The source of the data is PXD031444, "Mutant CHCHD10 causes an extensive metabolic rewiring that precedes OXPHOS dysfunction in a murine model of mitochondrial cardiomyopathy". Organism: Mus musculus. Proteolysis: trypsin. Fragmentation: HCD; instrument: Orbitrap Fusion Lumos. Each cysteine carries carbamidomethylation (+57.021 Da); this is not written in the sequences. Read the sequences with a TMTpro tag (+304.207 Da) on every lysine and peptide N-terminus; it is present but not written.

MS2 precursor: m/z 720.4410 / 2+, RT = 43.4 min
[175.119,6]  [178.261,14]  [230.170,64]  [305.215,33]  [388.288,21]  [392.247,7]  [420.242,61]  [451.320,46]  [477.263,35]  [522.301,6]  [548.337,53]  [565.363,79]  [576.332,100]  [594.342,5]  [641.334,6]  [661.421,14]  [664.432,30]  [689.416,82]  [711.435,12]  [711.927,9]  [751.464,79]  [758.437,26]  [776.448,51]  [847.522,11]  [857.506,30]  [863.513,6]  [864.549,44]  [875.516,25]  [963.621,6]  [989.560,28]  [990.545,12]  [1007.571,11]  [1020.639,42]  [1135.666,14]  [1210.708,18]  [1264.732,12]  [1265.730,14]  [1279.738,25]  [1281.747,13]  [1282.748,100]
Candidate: DGVISVNK
ID confidence: very strong, 99%
Lower-ranked matches: n/a
Modified residues: only the fixed ones
Formula: C51[13C]14H112N12[15N]4O19
Calculated mass: 1438.8641 Da
Precursor error: +2.3 ppm
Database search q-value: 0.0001
Observed mass: 1438.867 Da
Ion assignments: 305.215 (intact tag), 392.247 (a1), 420.242 (b1), 451.320 (y1), 477.263 (b2), 548.337 (a3), 565.363 (y2), 576.332 (b3), 661.421 (a4), 664.432 (y3), 689.416 (b4), 711.435 (p-H2O 2+), 711.927 (p-NH3 2+), 751.464 (y4), 758.437 (b5-H2O), 776.448 (b5), 847.522 (y5-NH3), 857.506 (b6-H2O), 864.549 (y5), 875.516 (b6), 963.621 (y6), 989.560 (b7), 1020.639 (y7)